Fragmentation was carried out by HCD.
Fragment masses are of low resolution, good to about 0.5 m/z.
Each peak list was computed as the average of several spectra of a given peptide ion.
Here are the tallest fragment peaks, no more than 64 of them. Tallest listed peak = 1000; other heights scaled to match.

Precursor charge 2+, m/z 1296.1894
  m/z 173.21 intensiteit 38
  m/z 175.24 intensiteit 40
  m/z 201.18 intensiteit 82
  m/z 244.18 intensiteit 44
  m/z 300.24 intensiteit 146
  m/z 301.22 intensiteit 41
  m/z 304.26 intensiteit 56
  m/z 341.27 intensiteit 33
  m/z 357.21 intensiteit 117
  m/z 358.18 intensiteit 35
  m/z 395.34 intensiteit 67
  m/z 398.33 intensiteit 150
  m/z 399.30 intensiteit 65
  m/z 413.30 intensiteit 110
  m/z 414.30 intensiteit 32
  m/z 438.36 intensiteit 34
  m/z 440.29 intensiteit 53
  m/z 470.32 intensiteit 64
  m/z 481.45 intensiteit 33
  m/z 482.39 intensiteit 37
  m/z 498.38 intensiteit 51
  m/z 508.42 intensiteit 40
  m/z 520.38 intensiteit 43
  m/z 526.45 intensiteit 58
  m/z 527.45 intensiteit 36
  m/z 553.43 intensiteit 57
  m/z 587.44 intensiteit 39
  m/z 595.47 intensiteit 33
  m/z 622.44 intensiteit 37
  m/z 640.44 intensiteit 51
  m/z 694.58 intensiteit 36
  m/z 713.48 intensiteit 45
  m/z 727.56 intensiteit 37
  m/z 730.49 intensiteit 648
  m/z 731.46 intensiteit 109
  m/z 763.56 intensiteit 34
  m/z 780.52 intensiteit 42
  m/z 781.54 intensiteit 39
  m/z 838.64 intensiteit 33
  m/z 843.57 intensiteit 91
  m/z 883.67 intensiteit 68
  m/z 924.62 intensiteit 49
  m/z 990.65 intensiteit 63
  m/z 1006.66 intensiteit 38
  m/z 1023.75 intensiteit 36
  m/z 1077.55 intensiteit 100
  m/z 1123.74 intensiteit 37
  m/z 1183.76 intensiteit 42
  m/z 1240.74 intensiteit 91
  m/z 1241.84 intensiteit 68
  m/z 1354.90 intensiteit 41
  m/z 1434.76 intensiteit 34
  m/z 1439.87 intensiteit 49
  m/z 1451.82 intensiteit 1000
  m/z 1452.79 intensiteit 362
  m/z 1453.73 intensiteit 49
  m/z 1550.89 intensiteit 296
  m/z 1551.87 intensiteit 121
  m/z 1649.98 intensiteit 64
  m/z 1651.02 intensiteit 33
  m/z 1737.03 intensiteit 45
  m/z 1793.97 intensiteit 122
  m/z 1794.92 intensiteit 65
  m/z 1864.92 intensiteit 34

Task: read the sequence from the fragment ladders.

For precursor m/z 1296.1894 and charge 2+: neutral mass 2590.364 Da.

For the y series, read from the C-terminus and start from water plus a proton (19.018):
y1 175.24: +156.22 = R
y2 304.26: +129.02 = E
y4 520.38: +216.12 = perhaps C + L/I, or D + T, or E + S (order unknown)
y6 730.49: +210.11 = perhaps L/I + P (order unknown)
y7 843.57: +113.08 = L/I
y8 990.65: +147.08 = F
y9 1077.55: +86.90 = S
y10 1240.74: +163.19 = Y
y11 1354.90: +114.16 = N
y12 1451.82: +96.92 = P
y13 1550.89: +99.07 = V
y14 1649.98: +99.09 = V
y15 1737.03: +87.05 = S
y16 1793.97: +56.94 = G
y17 1864.92: +70.95 = A
The last y ion falls 726.45 short of MH+, which corresponds to a gap of unknown composition

Here is the b series, read from the N-terminus and starting from a proton (1.007):
b2 201.18: +200.17 = perhaps A + E, or C + P, or L/I + S, or T + V (order unknown)
b3 300.24: +99.06 = V
b4 413.30: +113.06 = L/I
b5 526.45: +113.15 = L/I
b6 640.44: +113.99 = N
b7 727.56: +87.12 = S

Combined: [200.17 Da]VLLNSAGSVVPNYSFL[210.11 Da][216.12 Da]ER. These steps give only the mass of each gap. Leu and Ile weigh the same, so both are written L.

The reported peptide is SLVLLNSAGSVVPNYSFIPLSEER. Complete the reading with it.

200.17: SL, 200.116 by calculation
210.11: PL, 210.137 by calculation
216.12: SE, 216.075 by calculation
Calculated mass 2590.364 Da; observed 2590.364 Da.

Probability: 99%
Peaks accounted for: 1451.82 is y12, 730.49 is y6, 1452.79 is y12+i, 1550.89 is y13, 300.24 is b3, 1793.97 is y16, 1551.87 is y13+i, 413.30 is b4, 731.46 is y6+i, 1077.55 is y9, 1240.74 is y10, 843.57 is y7, 201.18 is b2, 1241.84 is y10+i, 395.34 is b4-H2O, 1794.92 is y16+i, 1649.98 is y14, 990.65 is y8, 526.45 is b5, 304.26 is y2, 498.38 is a5, 640.44 is b6, 924.62 is b10-H2O, 713.48 is y6-NH3, 1737.03 is y15, 520.38 is y4, 780.52 is b8-H2O, 1354.90 is y11, 175.24 is y1, 508.42 is b5-H2O, 173.21 is a2, 1123.74 is b12-NH3, 727.56 is b7, 622.44 is b6-H2O, 1023.75 is b11-H2O, 1434.76 is y12-NH3, 1864.92 is y17, 838.64 is b9-NH3, 1651.02 is y14+i, 414.30 is b4+i